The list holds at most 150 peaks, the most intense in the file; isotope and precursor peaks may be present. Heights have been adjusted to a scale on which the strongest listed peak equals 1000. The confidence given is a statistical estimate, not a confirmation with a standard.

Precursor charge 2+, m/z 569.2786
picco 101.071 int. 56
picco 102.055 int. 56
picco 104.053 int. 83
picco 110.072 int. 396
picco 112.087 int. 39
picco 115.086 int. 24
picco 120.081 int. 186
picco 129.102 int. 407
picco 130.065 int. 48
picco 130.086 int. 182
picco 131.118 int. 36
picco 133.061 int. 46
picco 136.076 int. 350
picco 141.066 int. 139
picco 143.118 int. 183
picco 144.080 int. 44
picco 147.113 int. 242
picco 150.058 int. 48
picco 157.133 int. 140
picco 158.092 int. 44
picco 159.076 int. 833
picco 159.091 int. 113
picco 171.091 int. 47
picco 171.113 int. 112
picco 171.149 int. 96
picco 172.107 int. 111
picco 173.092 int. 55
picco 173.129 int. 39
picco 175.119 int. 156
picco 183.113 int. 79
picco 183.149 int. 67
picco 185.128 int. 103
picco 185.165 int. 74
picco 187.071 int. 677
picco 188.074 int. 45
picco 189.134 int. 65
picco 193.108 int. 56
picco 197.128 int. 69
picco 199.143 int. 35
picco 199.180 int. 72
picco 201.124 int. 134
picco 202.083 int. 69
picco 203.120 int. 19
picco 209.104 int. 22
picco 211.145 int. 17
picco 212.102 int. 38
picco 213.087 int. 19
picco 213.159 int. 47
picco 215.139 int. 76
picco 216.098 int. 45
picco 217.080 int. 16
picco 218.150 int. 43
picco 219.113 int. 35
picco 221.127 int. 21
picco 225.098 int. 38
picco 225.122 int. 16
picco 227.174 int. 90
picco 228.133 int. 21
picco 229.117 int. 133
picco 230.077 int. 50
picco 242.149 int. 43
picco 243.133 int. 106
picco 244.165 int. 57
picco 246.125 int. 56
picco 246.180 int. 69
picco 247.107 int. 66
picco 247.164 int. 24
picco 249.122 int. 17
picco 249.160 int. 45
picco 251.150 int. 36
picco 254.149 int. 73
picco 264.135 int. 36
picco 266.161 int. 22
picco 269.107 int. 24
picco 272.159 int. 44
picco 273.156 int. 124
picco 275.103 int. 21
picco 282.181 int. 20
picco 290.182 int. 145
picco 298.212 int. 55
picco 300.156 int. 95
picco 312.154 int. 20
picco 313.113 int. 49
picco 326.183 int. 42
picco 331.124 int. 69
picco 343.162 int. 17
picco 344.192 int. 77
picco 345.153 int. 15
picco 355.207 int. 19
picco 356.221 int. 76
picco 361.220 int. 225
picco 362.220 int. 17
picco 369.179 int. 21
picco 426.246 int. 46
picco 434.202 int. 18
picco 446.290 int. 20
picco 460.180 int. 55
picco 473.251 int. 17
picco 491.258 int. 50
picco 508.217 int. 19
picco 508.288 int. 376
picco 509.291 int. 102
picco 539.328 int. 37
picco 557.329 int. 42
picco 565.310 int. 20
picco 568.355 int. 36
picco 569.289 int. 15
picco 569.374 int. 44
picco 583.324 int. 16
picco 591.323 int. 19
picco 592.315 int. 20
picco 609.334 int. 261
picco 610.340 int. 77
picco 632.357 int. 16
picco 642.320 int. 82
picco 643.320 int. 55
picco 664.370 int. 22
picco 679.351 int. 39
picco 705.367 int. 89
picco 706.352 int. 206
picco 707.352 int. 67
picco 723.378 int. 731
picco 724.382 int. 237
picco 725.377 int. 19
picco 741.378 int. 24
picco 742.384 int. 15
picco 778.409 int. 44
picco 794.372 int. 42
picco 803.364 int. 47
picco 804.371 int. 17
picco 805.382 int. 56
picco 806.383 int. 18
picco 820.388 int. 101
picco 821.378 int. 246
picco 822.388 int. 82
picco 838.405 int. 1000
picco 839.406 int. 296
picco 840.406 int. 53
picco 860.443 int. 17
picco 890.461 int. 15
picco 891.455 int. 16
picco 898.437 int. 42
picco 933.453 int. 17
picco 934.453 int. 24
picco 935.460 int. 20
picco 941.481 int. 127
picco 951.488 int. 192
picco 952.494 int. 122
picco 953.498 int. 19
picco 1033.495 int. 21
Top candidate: DALDNTFATR[Methyl]
Chance of being right: 0.85
Also possible: something else, probability 0.15
Molecular formula: C48H76N14O18
Theoretical neutral mass: 1136.5462 Da
Mass error: -3.1 ppm
Explained intensity: 57%
Bond coverage: 8 of 9
Neutral mass: 1136.543 Da
Order not shown by the fragments: D1-A2
Peak labels: y1 at 189.134 | y2 at 290.182 | y3 at 361.220 | y4 at 508.288 | y5 at 609.334 | y6 at 723.378 | y7 at 838.405 | y8 at 951.488 | b2 at 187.071 | b3 at 300.156 | y1-NH3 at 172.107 | y2-NH3 at 273.156 | y3-NH3 at 344.192 | y4-NH3 at 491.258 | y5-H2O at 591.323 | y6-H2O at 705.367 | y6-NH3 at 706.352 | y7-H2O at 820.388 | y7-NH3 at 821.378 | a2 at 159.076 | a3 at 272.159 | internal AL-CO at 157.133 | internal AT at 173.092 | internal AL at 185.128 | internal LD-CO at 201.124 | internal DN-CO at 202.083 | internal NT at 216.098 | internal FA at 219.113 | internal TF-CO at 221.127 | internal LD at 229.117 | internal DN at 230.077 | internal TF at 249.122 | internal DNT-H2O at 313.113 | internal DNT at 331.124 | internal LDN at 343.162 | internal NTFA at 434.202 | immonium F at 120.081 | b2 13C at 188.074 | y3 13C at 362.220 | y4 13C at 509.291 | y5 13C at 610.340 | y6-NH3 13C at 707.352 | y6 13C at 724.382 | y7-NH3 13C at 822.388 | y7 13C at 839.406 | y7 13C2 at 840.406 | y8 13C at 952.494 | y8 13C2 at 953.498

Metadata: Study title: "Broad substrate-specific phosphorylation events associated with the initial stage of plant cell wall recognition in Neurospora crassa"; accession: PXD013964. This sample is of Neurospora crassa origin. The sample: strain: FGSC 2489; genotype: wild type; medium: Vogel's salts, pre-grown on 2% sucrose; treatment: glucomannodextrins; dose: 2 mM; time: 2 minute. The protease used was trypsin. Spectra were acquired on Q Exactive.